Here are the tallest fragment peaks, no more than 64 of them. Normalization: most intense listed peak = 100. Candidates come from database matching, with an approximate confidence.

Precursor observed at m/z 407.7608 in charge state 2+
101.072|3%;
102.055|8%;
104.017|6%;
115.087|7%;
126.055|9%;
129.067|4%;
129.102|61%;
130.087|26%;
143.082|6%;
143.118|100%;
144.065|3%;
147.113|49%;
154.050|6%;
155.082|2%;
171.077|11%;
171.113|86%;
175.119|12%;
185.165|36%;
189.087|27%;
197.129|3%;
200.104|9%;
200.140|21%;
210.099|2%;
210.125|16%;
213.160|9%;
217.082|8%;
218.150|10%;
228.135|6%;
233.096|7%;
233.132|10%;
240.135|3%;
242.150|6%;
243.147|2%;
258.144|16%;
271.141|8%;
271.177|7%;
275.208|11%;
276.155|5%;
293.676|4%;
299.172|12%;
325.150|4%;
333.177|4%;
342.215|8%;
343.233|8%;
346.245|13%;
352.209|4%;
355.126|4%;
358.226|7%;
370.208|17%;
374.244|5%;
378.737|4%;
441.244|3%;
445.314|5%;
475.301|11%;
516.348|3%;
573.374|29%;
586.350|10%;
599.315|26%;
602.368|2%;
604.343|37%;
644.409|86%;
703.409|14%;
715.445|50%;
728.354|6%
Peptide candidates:
* VAAGAVAKK (prob. 0.99)
Modified residues: none
Error: -0.2 ppm
Matched intensity: 64%
Bonds covered: 8 of 8
Residues the ladder does not order: none
Fragment ions:
143.118  a2
644.409  y7
171.113  b2
129.102  y1-18
715.445  y8
147.113  y1
573.374  y6
130.087  y1-17
200.140  int(AK)
370.208  b5
346.245  y3
299.172  b4
275.208  y2
200.104  int(AAG)
271.141  int(AAGA)
342.215  a5
271.177  a4
358.226  y8^2
115.087  int(AA-28)
228.135  int(GAV)
242.150  b3
143.082  int(AA)
445.314  y4
129.067  int(AG)
101.072  int(AG-28)
516.348  y5

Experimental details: The origin of the sample is Bacillus subtilis subsp. subtilis str. 168. Sample details: strain: 168. The sample was digested using trypsin. Measurements were performed with Q Exactive as the instrument.